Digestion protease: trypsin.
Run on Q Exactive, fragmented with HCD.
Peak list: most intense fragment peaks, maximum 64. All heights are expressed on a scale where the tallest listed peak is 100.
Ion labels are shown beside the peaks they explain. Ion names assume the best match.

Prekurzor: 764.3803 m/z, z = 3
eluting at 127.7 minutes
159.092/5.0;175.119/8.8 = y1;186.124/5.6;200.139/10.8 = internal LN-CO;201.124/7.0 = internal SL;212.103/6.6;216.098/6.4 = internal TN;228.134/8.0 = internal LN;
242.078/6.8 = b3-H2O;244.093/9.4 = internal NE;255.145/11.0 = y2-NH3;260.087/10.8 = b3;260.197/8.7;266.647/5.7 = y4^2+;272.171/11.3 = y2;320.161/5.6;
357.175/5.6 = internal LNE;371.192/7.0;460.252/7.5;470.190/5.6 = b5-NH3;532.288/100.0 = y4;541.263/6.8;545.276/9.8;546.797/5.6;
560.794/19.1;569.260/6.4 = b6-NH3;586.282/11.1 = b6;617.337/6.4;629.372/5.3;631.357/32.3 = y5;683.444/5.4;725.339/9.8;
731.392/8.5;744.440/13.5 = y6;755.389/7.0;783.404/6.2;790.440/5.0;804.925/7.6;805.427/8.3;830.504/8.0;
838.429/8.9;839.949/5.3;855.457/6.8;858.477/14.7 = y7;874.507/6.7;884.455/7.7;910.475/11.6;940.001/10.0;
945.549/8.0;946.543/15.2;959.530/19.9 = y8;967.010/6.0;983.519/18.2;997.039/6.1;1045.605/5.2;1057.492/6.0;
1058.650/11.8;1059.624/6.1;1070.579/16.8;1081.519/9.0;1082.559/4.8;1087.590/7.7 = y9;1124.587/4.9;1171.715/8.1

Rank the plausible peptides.
DGSLNVDLNEFQTNLVPYPR
Confidence in the match: high

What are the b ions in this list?
b3 and b6.

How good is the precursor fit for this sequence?
The calculated m/z equals 764.3816; accordingly, the error equals -1.7 ppm.